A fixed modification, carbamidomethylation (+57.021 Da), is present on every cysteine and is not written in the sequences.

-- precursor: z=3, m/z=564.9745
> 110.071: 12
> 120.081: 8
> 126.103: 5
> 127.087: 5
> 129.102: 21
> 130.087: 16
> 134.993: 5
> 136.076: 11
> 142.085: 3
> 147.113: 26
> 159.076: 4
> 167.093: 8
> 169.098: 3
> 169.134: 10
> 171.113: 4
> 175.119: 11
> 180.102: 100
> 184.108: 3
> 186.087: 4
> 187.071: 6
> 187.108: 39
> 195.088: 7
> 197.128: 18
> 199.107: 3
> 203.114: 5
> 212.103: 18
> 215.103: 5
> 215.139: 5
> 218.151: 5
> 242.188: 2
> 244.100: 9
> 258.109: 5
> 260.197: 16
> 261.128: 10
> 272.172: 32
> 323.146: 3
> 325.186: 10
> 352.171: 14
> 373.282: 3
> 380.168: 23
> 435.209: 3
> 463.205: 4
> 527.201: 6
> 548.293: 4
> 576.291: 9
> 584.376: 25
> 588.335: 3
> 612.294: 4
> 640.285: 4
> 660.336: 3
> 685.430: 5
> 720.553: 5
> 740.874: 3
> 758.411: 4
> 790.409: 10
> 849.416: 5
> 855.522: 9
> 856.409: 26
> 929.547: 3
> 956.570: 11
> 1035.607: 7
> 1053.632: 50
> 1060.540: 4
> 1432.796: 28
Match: LM[Oxidation]GQGHPTGLTPNLLK
Confidence in the match: 99%
Also possible: nothing close
Modified residues: oxidation on M2; Monoisotopic mass: 1691.9029 Da; Mass error: -0.7 ppm; Intensity explained: 44%; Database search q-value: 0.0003; From protein: RRM domain-containing protein (LOC100845610, I1I319); Residues: 34-49; Organism: Brachypodium distachyon; Measured neutral mass: 1691.902 Da
Fragment ions: immonium H = 110.071 | y1-18 = 129.102 | y1-17 = 130.087 | y1 = 147.113 | b2-64 = 197.128 | y2-18 = 242.188 | y2 = 260.197 | b2 = 261.128 | internal-QGH = 323.146 | internal-PNL = 325.186 | y3 = 373.282 | internal-GQGH = 380.168 | b6-64 = 576.291 | y5 = 584.376 | a6 = 612.294 | b6 = 640.285 | y6 = 685.430 | y15^2 = 790.409 | y8 = 855.522 | y9 = 956.570 | y10-18 = 1035.607 | y10 = 1053.632 | y14 = 1432.796

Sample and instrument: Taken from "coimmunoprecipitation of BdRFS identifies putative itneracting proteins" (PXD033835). This sample is of Brachypodium distachyon origin. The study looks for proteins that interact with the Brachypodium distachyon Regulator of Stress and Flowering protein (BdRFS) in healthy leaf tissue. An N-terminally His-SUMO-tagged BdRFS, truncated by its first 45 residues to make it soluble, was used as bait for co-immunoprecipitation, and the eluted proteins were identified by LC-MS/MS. Experimental condition: material: leaf; health: healthy; extract: co-immunoprecipitation eluate, in-gel trypsin digest. The proteins were cleaved with trypsin. MS used: Q Exactive HF. Where isotope peaks gave a fragment's charge, it was converted to its singly charged m/z.